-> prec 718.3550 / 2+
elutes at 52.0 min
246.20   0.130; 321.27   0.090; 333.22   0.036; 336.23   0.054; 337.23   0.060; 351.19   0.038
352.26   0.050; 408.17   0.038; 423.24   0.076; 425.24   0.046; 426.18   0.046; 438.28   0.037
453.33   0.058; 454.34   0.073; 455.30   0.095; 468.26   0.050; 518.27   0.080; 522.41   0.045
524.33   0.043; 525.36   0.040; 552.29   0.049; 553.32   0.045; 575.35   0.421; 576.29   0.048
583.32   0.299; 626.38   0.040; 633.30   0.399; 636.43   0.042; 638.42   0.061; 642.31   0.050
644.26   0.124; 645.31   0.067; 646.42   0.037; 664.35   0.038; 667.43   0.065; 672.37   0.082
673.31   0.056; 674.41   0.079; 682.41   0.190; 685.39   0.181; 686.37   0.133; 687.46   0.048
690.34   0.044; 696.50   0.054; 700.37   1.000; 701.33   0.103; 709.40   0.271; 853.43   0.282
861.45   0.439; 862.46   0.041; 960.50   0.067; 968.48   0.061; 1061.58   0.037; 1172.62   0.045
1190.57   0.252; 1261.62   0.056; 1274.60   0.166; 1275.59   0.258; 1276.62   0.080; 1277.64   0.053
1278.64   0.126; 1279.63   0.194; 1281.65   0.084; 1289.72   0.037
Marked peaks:
y2: 246.20
b1: 468.26
y5: 575.35
y5 isotope: 576.29
b2: 583.32
y6-H2O: 672.37
y6: 690.34
precursor-H2O 2+: 709.40
y7: 853.43
b4: 861.45
b4 isotope: 862.46
b5: 960.50
y8: 968.48
b6: 1061.58
b7-H2O: 1172.62
b7: 1190.57
b8: 1261.62
First choice: [TMTpro]-YDYDVTEAR - 0.99
Modifications: a TMTpro tag on the N-terminus
Calculated mass: 1434.6952 Da
Precursor mass error: +0.2 ppm
Explained intensity: 35%
Species: Drosophila melanogaster
Observed mass: 1434.695 Da
Residues the ladder does not order: none

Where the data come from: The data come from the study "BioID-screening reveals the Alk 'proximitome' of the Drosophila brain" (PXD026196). Sample: Drosophila melanogaster. Sample details: material: larval brain; extract: streptavidin pull-down of biotinylated proteins. The proteins were cleaved with trypsin. Mass spectrometer: Orbitrap Fusion Lumos. Fragmentation method: CID. Expect fragment mass errors of up to 0.5 m/z.